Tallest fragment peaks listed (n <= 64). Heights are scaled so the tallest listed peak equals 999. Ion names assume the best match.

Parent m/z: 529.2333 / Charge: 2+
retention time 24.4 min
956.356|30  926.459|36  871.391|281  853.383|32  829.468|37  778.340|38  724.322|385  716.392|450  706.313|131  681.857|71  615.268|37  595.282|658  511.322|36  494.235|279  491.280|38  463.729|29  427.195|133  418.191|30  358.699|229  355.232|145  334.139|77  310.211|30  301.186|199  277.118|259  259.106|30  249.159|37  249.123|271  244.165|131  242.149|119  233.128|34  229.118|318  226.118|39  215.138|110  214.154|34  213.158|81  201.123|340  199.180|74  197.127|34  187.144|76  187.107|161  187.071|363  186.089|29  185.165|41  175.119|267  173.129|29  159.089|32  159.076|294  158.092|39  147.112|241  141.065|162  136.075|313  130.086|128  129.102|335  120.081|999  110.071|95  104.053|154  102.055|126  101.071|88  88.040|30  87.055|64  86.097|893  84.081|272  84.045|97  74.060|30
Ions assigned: 74.06 immonium T, 84.05 immonium E-H2O, 88.04 immonium D, 102.06 immonium E, 120.08 immonium F, 158.09 y1-NH3, 159.08 a2, 175.12 y1, 187.07 b2, 334.14 b3, 427.20 y7-H2O²⁺, 494.24 y4, 595.28 y5, 706.31 y6-H2O, 724.32 y6, 853.38 y7-H2O, 871.39 y7
Likeliest peptide: GEFETGFDR (confidence 99%)
Modified residues: none
Monoisotopic mass: 1056.4512 Da
Bonds covered: 5 of 8
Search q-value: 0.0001
From protein: Tr-type G domain-containing protein (NEZAVI_LOCUS423, A0A9P0GV14)
Protein positions: 323-331
Measured neutral mass: 1056.452 Da
Order not shown by the fragments: G1-E2, G6-D8

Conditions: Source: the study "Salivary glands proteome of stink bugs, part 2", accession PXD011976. Organism: Nezara viridula. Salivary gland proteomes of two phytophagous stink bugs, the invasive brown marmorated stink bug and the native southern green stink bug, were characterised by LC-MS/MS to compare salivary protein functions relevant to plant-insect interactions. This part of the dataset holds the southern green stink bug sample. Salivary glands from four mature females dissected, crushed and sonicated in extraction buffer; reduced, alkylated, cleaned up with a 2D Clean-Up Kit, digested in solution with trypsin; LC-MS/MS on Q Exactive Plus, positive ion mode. Recorded for this sample: material: salivary glands; sex and stage: mature female; extract: soluble protein extract, trypsin digest. The enzyme used for digestion was trypsin. Mass spectrometer used: Q Exactive Plus.